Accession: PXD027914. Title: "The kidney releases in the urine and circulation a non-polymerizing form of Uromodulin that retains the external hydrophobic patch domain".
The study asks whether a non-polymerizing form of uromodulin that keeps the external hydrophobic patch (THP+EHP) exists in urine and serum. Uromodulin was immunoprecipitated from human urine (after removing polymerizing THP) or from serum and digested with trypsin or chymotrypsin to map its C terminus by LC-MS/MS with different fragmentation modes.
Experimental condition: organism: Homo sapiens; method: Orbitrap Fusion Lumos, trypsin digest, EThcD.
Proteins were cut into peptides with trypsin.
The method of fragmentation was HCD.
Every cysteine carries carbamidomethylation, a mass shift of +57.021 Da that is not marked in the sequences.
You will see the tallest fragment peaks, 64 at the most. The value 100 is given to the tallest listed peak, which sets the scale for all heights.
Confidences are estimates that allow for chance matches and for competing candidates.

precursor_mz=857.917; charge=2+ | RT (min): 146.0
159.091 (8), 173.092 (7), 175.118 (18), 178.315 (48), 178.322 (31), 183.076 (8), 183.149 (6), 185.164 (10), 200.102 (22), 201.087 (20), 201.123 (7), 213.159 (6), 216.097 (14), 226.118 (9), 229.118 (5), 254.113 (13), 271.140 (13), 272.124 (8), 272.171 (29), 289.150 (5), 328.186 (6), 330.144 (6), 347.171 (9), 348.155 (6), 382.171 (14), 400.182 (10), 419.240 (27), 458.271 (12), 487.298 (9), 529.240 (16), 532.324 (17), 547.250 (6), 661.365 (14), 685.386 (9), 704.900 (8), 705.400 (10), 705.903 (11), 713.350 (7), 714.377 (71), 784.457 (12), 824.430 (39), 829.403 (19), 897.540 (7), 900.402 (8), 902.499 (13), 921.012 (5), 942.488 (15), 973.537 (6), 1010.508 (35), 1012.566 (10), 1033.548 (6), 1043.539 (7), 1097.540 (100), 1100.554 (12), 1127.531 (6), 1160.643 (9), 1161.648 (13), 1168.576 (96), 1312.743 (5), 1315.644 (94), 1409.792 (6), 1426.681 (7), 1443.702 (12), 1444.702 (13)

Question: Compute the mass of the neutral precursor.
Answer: Evaluating 2 × (m/z − 1.00728) gives 1713.819 Da.

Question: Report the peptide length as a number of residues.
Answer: Number of residues: 14.

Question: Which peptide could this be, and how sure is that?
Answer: EAAQFASWYELFPR [very high]

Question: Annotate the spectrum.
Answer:
175.118 y(1)
272.171 y(2)
419.240 y(3)
532.324 y(4)
661.365 y(5)
824.430 y(6)
1010.508 y(7)
1097.540 y(8)
1168.576 y(9)
1315.644 y(10)
1443.702 y(11)
201.087 b(2)
272.124 b(3)
400.182 b(4)
547.250 b(5)
1426.681 y(11)-NH3
713.350 y(11)-H2O++
183.076 b(2)-H2O
254.113 b(3)-H2O
382.171 b(4)-H2O
529.240 b(5)-H2O
173.092 a(2)
200.102 int. AQ
271.140 int. AAQ
347.171 int. AQF
159.091 imm W
1444.702 y(11) isotope

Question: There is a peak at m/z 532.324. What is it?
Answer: m/z 532.324 is identified as y(4), representing the last 4 residues (LFPR), charge 1+.

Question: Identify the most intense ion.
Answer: The peak at m/z 1097.540 is y(8): the last 8 residues (SWYELFPR), charge 1+.

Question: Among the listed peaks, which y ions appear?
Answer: y1, y2, y3, y4, y5, y6, y7, y8, y9, y10 and y11.

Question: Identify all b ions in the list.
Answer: b2, b3, b4 and b5.